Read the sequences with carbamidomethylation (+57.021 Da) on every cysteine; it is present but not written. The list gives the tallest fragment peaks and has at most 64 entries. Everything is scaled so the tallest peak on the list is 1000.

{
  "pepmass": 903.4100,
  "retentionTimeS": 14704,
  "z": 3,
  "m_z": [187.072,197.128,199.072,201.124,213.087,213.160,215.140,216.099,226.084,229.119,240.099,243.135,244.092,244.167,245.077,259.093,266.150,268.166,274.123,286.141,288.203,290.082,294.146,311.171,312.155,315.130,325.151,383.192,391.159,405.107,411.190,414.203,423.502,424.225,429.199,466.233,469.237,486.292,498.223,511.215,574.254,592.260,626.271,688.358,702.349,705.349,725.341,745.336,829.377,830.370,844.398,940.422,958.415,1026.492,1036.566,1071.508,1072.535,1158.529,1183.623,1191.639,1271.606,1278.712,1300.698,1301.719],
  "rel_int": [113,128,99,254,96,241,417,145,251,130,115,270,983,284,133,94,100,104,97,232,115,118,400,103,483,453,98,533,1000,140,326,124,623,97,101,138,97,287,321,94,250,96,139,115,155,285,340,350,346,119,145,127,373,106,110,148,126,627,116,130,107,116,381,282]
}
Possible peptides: {"ELADYLCEDAQQLSLEDTFSTMK isolated at M+1": "very likely, 90%"}
Molecular formula: C115H179N27O44S2; Share of listed intensity explained: 28%; Backbone bonds with an ion: 10 of 22; Protein's organism: Homo sapiens; Neutral mass: 2707.208 Da (M+1 peak); Stretches of unproven order: E1-L2, A3-D4, C7-Q12, D17-F19, S20-K23
Assignments:
a2	215.140
b2	243.135
int DAQ	315.130
int CED	405.107
b4-H2O	411.190
b4	429.199
y4	466.233
b5-H2O	574.254
b5	592.260
b6	705.349
y7	829.377
y8-H2O	940.422
y8	958.415
y9	1071.508
y10	1158.529
y11	1271.606

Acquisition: The sample was taken from Homo sapiens. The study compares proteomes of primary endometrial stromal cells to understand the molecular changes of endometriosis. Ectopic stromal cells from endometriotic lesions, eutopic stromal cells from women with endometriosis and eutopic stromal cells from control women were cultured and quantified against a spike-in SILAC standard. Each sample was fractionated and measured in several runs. Recorded for this sample: material: eutopic endometrial stromal cells; clinical group: control (no endometriosis); method: SILAC spike-in standard, Q Exactive LC-MS/MS. Enzyme used for proteolysis: trypsin. Fragmented using HCD.